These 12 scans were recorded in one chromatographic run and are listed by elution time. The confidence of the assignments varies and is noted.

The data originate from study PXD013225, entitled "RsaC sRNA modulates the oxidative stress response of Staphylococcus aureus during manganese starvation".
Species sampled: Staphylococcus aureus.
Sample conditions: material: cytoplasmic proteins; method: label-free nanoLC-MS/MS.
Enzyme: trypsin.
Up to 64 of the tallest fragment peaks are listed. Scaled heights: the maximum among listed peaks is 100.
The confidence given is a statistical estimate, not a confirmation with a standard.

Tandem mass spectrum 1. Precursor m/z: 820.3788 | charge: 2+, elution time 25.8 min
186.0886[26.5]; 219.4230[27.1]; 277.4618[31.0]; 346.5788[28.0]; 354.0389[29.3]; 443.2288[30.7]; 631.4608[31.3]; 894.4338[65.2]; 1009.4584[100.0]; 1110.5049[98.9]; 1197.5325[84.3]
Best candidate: VTGNASTN[Deamidated]SGSATTTNR
P(correct): 0.90
Marked peaks: 894.4338: y9, 1009.4584: y10, 1110.5049: y11, 1197.5325: y12, 443.2288: b5, 186.0886: int. NA

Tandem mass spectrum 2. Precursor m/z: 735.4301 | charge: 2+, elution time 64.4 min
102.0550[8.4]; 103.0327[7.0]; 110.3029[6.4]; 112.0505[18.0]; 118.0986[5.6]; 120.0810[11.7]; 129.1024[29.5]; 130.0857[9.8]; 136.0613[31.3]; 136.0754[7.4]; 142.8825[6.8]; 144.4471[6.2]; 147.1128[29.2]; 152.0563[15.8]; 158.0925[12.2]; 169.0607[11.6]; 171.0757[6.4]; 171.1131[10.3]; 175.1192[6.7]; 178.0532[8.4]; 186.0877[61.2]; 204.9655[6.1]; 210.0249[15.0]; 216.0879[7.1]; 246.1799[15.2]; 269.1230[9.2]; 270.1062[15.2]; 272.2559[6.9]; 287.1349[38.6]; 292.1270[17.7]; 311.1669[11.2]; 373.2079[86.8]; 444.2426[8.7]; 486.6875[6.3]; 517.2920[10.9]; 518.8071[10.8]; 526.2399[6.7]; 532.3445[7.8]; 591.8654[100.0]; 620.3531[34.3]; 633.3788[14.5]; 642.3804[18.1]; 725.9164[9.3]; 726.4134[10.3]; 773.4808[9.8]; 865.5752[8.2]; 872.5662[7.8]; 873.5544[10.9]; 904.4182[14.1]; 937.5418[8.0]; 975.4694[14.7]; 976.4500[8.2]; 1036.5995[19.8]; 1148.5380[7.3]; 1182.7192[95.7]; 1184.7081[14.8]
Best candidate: NATPGGVVKKGDVVK at M+1
P(correct): 0.99
Marked peaks: 147.1128: y1, 246.1799: y2, 517.2920: y5, 773.4808: y7, 872.5662: y8, 1182.7192: y12, 591.8654: y12²⁺, 642.3804: y13²⁺, 186.0877: b2, 287.1349: b3, 129.1024: y1-H2O, 130.0857: y1-NH3, 633.3788: y13-H2O²⁺, 169.0607: b2-NH3, 269.1230: b3-H2O, 270.1062: b3-NH3, 158.0925: a2, 725.9164: precursor-H2O²⁺, 726.4134: precursor-NH3²⁺

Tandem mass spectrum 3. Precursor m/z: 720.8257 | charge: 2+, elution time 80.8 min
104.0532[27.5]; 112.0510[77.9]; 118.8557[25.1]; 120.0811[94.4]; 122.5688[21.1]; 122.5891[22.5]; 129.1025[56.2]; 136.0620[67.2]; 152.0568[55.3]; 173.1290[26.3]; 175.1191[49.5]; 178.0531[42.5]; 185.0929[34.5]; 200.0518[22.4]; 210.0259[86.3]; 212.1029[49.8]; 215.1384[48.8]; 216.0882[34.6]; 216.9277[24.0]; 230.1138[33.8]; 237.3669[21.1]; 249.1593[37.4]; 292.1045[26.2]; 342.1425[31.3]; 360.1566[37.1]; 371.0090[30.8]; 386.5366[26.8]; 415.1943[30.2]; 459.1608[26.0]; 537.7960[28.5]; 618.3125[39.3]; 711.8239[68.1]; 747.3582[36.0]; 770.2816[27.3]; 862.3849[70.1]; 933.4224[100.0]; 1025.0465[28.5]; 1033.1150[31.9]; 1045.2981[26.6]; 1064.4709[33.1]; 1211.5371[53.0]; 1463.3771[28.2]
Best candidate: QTFMAN[Deamidated]ESNIER
P(correct): 0.99
Marked peaks: 175.1191: y1, 618.3125: y5, 747.3582: y6, 862.3849: y7, 933.4224: y8, 1064.4709: y9, 1211.5371: y10, 230.1138: b2, 212.1029: b2-H2O, 360.1566: b3-NH3, 711.8239: precursor-H2O²⁺, 104.0532: imm. M, 120.0811: imm. F

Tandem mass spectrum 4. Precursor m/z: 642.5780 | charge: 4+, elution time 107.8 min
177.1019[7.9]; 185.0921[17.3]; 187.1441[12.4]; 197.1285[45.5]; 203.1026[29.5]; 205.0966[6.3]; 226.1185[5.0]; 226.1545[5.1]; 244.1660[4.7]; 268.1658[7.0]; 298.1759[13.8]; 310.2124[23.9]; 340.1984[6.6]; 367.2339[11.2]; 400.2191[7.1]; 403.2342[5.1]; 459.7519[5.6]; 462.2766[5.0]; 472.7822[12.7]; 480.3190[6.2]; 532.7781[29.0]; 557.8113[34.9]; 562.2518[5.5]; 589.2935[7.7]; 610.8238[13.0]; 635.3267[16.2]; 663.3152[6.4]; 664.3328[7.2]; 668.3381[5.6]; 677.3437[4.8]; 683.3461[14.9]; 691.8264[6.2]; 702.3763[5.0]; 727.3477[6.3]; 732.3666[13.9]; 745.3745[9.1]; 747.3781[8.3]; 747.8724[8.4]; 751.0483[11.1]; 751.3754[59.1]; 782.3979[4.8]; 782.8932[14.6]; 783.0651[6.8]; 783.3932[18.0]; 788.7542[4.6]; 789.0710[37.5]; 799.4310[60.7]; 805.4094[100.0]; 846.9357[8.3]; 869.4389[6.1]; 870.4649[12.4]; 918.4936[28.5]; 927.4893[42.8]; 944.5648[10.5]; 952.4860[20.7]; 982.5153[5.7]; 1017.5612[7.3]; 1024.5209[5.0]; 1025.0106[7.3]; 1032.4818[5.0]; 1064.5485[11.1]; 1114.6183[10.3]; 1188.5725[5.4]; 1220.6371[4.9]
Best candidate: TTIGFGSPNKAGTN[Deamidated]GVHGAPLGEVER
P(correct): 0.98
Marked peaks: 403.2342: y3, 589.2935: y5, 702.3763: y6, 799.4310: y7, 400.2191: y7²⁺, 870.4649: y8, 927.4893: y9, 1064.5485: y10, 532.7781: y10²⁺, 1220.6371: y12, 610.8238: y12²⁺, 668.3381: y13²⁺, 747.3781: y15²⁺, 782.8932: y16²⁺, 846.9357: y17²⁺, 952.4860: y19²⁺, 635.3267: y19³⁺, 1024.5209: y21²⁺, 683.3461: y21³⁺, 732.3666: y22³⁺, 751.3754: y23³⁺, 789.0710: y24³⁺, 203.1026: b2, 664.3328: b7, 782.3979: y7-NH3, 185.0921: b2-H2O, 298.1759: b3-H2O, 1188.5725: b25-NH3²⁺, 177.1019: int. GF-CO, 205.0966: int. GF, 226.1185: int. GAP, 268.1658: int. PLG, 340.1984: int. PNK, 783.3932: y16²⁺+i

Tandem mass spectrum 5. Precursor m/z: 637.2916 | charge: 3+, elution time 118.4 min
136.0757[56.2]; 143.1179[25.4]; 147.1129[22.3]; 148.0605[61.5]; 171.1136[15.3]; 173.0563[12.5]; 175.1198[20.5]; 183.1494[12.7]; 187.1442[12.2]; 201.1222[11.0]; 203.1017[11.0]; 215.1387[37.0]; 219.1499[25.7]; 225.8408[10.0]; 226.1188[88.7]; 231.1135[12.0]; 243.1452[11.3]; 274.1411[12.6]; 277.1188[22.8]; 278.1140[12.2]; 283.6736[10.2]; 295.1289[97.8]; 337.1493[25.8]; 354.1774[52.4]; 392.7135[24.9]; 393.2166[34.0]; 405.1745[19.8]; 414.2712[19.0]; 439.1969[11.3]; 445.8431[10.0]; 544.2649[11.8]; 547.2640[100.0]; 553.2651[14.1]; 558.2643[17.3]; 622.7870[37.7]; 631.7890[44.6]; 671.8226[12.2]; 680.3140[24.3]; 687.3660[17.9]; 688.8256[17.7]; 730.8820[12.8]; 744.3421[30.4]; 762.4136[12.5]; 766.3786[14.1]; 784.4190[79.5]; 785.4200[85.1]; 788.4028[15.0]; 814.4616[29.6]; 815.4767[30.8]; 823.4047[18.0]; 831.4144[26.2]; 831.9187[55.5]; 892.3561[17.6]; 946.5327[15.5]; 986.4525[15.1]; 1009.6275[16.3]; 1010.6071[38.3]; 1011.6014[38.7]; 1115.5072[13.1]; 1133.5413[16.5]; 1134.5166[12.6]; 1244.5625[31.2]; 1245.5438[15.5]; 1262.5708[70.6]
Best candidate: ELKEEHGYFEPQQFE
P(correct): 0.99
Marked peaks: 148.0605: y1, 295.1289: y2, 766.3786: b6, 823.4047: b7, 986.4525: b8, 1133.5413: b9, 1262.5708: b10, 631.7890: b10²⁺, 680.3140: b11²⁺, 744.3421: b12²⁺, 277.1188: y2-H2O, 405.1745: y3-H2O, 1115.5072: b9-H2O, 558.2643: b9-H2O²⁺, 1244.5625: b10-H2O, 1245.5438: b10-NH3, 622.7870: b10-H2O²⁺, 215.1387: a2, 354.1774: int. PQQ, 136.0757: imm. Y

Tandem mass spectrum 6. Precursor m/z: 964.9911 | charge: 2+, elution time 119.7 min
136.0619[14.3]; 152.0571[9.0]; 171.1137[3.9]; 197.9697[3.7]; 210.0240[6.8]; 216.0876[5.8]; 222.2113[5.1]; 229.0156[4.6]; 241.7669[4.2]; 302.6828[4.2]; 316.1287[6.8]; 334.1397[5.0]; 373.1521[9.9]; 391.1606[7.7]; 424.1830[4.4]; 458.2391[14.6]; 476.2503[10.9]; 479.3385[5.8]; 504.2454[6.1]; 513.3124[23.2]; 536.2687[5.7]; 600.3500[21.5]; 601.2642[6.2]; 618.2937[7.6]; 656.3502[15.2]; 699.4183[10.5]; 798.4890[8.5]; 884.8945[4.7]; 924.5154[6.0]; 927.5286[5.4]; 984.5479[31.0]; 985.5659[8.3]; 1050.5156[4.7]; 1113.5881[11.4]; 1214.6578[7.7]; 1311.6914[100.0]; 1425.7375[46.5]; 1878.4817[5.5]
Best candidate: EGFGINPTEGEVVSPIAGR
P(correct): 0.99
Marked peaks: 513.3124: y5, 600.3500: y6, 699.4183: y7, 798.4890: y8, 927.5286: y9, 984.5479: y10, 1113.5881: y11, 1214.6578: y12, 1311.6914: y13, 656.3502: y13²⁺, 1425.7375: y14, 334.1397: b3, 391.1606: b4, 504.2454: b5, 618.2937: b6, 316.1287: b3-H2O, 373.1521: b4-H2O, 601.2642: b6-NH3, 476.2503: a5, 171.1137: int. GI

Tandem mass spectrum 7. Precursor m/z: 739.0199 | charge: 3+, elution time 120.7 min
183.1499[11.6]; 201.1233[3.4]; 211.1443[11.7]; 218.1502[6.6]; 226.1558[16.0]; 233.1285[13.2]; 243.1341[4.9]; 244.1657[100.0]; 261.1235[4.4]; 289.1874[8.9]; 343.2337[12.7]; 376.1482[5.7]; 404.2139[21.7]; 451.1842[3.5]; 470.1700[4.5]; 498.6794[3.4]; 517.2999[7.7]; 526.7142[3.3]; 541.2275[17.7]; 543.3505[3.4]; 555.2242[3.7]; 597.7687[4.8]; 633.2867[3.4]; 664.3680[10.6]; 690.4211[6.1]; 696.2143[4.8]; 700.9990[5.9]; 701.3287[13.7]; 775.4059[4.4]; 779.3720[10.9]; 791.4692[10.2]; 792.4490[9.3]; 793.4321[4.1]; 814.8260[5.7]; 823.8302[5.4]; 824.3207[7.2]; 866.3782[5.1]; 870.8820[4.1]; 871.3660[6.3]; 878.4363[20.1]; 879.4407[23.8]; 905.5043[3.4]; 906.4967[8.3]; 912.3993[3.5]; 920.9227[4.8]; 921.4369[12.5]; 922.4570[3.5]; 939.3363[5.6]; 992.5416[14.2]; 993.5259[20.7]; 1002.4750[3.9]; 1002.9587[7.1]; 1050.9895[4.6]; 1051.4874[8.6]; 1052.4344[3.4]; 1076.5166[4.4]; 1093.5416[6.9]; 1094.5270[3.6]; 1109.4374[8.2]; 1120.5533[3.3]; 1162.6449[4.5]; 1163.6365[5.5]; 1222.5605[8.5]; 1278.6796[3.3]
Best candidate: IPYDC[Carbamidomethyl]C[Carbamidomethyl]KDGISN[Deamidated]TFSIVPK
P(correct): 0.98
Marked peaks: 244.1657: y2, 343.2337: y3, 543.3505: y5, 690.4211: y6, 791.4692: y7, 906.4967: y8, 993.5259: y9, 1163.6365: y11, 1278.6796: y12, 921.4369: y16²⁺, 1002.9587: y17²⁺, 1051.4874: y18²⁺, 701.3287: y18³⁺, 211.1443: b2, 1052.4344: b8, 526.7142: b8²⁺, 1109.4374: b9, 555.2242: b9²⁺, 226.1558: y2-H2O, 871.3660: b15-H2O²⁺, 183.1499: a2, 201.1233: int. IS, 233.1285: int. PY-CO, 261.1235: int. PY, 451.1842: int. SN[Deamidated]TF, 696.2143: int. PYDC[Carbamidomethyl]C[Carbamidomethyl]

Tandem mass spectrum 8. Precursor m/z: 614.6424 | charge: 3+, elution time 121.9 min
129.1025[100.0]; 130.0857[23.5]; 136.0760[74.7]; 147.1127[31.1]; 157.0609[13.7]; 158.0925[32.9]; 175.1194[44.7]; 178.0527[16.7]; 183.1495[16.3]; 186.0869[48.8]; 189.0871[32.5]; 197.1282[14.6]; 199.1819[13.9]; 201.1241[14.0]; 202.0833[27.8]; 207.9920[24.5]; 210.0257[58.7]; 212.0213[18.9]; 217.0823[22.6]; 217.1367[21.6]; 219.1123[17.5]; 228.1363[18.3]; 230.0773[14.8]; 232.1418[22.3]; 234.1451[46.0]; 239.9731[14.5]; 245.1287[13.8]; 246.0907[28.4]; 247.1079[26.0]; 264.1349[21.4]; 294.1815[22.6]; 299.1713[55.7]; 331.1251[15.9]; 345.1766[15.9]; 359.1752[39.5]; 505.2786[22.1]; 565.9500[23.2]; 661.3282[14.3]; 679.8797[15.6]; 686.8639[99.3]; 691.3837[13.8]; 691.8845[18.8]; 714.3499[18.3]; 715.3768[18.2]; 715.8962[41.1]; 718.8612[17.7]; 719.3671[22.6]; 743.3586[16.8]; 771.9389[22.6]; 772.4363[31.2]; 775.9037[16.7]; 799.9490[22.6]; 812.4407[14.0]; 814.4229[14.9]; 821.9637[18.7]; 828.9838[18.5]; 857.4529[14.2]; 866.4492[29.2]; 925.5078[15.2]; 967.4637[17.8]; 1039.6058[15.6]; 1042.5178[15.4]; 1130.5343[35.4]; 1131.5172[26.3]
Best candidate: QYLDNNNLFKEVESK at M+1
P(correct): 0.75
Marked peaks: 147.1127: y1, 234.1451: y2, 866.4492: y7, 661.3282: y11²⁺, 718.8612: y12²⁺, 129.1025: y1-H2O, 130.0857: y1-NH3, 345.1766: y3-H2O, 264.1349: a2, 136.0760: imm. Y, 719.3671: y12²⁺+i

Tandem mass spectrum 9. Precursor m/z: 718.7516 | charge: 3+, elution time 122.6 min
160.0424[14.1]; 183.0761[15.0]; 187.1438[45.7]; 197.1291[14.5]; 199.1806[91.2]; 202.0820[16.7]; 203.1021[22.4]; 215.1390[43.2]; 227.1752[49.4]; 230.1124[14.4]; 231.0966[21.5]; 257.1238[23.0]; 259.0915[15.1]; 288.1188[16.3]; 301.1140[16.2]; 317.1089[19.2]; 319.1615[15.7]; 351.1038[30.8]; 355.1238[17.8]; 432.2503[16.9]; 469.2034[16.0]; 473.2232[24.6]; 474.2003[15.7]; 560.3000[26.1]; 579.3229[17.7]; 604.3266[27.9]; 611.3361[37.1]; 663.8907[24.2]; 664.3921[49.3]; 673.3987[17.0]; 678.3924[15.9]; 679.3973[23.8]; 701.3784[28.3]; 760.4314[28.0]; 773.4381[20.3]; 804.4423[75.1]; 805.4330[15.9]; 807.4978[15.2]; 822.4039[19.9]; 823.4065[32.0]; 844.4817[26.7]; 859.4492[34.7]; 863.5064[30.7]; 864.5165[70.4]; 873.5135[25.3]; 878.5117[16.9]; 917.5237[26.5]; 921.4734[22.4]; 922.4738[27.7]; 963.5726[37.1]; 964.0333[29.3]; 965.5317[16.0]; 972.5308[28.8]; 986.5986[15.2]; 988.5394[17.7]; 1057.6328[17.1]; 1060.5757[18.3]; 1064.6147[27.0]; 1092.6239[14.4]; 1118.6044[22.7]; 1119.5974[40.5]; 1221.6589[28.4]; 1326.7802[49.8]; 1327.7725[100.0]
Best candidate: IITEGAGALPTAAILSGKINNK at M+2
P(correct): 0.90
Marked peaks: 673.3987: y6, 760.4314: y7, 873.5135: y8, 986.5986: y9, 1057.6328: y10, 1326.7802: y13, 663.8907: y13²⁺, 227.1752: b2, 199.1806: a2, 664.3921: y13²⁺+i, 1327.7725: y13+i

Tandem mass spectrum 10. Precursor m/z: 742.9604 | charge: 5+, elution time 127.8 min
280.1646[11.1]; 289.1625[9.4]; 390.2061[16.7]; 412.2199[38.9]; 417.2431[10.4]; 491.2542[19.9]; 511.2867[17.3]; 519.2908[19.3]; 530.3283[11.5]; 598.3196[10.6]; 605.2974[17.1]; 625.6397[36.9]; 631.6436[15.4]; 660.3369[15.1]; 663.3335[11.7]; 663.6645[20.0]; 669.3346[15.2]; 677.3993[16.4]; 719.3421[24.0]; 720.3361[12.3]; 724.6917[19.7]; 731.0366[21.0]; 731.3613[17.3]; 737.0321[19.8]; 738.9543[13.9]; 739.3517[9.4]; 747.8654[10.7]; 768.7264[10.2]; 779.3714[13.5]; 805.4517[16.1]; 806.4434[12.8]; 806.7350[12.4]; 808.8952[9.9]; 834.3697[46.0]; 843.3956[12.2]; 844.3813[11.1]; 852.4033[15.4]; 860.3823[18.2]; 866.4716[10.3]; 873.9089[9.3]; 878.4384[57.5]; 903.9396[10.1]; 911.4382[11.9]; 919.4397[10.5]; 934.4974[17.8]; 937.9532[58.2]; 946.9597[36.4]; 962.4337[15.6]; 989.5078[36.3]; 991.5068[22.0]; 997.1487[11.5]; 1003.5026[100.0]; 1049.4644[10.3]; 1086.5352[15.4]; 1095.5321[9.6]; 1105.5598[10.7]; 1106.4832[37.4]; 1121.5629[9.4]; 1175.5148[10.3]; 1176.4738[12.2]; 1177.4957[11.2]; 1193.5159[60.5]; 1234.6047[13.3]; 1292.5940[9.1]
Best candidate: ISSRDGEDFKRPSSVSGSIPSINVSGSQDNNTTNR at M+2
P(correct): 0.65
Next best: ISSRDGEDFKRPSSVSGSIPSIN[Deamidated]VSGSQDNNTTNR at M+1 (0.25)
Marked peaks under the best match: 289.1625: y2, 390.2061: y3, 491.2542: y4, 605.2974: y5, 719.3421: y6, 834.3697: y7, 962.4337: y8, 1049.4644: y9, 1106.4832: y10, 1193.5159: y11, 1292.5940: y12, 852.4033: y16²⁺, 860.3823: b8, 946.9597: b18²⁺, 631.6436: b18³⁺, 1003.5026: b19²⁺, 669.3346: b19³⁺, 1095.5321: b21²⁺, 1175.5148: y11-H2O, 1176.4738: y11-NH3, 843.3956: y16-H2O²⁺, 937.9532: b18-H2O²⁺, 1086.5352: b21-H2O²⁺, 738.9543: precursor-H2O⁵⁺, 412.2199: int. PSIN, 511.2867: int. PSINV, 598.3196: int. PSINVS

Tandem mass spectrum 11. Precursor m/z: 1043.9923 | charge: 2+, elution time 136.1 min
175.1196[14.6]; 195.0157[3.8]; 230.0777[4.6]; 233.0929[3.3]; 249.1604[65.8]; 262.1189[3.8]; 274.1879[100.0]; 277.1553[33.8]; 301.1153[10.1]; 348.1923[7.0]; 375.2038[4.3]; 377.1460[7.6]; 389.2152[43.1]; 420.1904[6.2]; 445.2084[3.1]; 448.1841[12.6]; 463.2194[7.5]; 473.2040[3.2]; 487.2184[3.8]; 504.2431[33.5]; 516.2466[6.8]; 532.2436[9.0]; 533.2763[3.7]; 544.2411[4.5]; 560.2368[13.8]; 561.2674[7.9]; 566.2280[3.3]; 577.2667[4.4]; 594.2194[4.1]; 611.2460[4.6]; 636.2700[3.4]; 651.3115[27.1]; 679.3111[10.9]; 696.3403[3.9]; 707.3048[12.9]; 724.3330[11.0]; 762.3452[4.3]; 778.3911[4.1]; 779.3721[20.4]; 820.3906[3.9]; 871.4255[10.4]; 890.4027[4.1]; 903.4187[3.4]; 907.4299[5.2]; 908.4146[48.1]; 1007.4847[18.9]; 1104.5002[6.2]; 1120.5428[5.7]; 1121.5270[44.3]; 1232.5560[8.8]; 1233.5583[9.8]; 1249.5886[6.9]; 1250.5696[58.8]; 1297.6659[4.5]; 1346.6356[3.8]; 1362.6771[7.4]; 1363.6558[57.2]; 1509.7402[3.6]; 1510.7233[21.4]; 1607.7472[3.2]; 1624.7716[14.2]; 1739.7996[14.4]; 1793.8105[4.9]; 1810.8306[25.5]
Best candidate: YIADNFLENVEQFN[Deamidated]DVR
P(correct): 0.99
Marked peaks: 175.1196: y1, 274.1879: y2, 389.2152: y3, 504.2431: y4, 651.3115: y5, 779.3721: y6, 908.4146: y7, 1007.4847: y8, 1121.5270: y9, 561.2674: y9²⁺, 1250.5696: y10, 1363.6558: y11, 1510.7233: y12, 1624.7716: y13, 1739.7996: y14, 1810.8306: y15, 277.1553: b2, 348.1923: b3, 463.2194: b4, 577.2667: b5, 724.3330: b6, 487.2184: y4-NH3, 762.3452: y6-NH3, 890.4027: y7-H2O, 1104.5002: y9-NH3, 1232.5560: y10-H2O, 1346.6356: y11-NH3, 1607.7472: y13-NH3, 1793.8105: y15-NH3, 445.2084: b4-H2O, 560.2368: b5-NH3, 707.3048: b6-NH3, 820.3906: b7-NH3, 249.1604: a2, 696.3403: a6, 230.0777: int. DN, 262.1189: int. NF, 301.1153: int. ADN, 375.2038: int. NFL, 377.1460: int. DNF, 448.1841: int. ADNF, 1233.5583: y10-H2O+i

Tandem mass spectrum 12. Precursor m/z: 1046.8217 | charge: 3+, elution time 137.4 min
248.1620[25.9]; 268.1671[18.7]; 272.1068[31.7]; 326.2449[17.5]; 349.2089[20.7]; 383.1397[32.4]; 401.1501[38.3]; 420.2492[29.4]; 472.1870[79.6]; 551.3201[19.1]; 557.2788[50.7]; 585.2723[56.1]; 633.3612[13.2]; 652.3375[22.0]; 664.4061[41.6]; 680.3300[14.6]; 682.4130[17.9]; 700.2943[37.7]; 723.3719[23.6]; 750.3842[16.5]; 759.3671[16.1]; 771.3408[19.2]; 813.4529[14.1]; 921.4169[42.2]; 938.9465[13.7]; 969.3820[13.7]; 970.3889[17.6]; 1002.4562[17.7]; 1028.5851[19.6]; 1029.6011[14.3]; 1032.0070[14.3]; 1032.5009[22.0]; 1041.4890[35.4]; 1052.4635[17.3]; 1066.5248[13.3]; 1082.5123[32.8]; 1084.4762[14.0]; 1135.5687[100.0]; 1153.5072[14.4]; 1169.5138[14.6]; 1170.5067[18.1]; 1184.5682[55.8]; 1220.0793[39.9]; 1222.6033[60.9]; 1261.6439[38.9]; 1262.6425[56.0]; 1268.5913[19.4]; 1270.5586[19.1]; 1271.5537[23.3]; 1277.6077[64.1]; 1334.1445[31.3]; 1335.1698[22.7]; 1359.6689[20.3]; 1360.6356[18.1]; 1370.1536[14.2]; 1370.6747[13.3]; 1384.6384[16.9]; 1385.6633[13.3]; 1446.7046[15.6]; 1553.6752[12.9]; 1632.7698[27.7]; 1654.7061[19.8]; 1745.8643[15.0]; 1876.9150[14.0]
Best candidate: C[Pyro-carbamidomethyl]KEAIDAGFTSVMIDASHSPFEENVATTK
P(correct): 0.75
Marked peaks: 248.1620: y2, 349.2089: y3, 420.2492: y4, 633.3612: y6, 1135.5687: y10, 1222.6033: y11, 1359.6689: y12, 680.3300: y12²⁺, 1446.7046: y13, 759.3671: y14²⁺, 1632.7698: y15, 1745.8643: y16, 1876.9150: y17, 938.9465: y17²⁺, 1032.0070: y19²⁺, 1082.5123: y20²⁺, 1184.5682: y22²⁺, 1220.0793: y23²⁺, 1277.6077: y24²⁺, 1334.1445: y25²⁺, 272.1068: b2, 401.1501: b3, 472.1870: b4, 585.2723: b5, 700.2943: b6, 771.3408: b7, 1002.4562: b19²⁺, 1268.5913: y24-H2O²⁺, 1360.6356: y26-H2O²⁺, 383.1397: b3-H2O, 557.2788: a5, 1032.5009: y19²⁺+i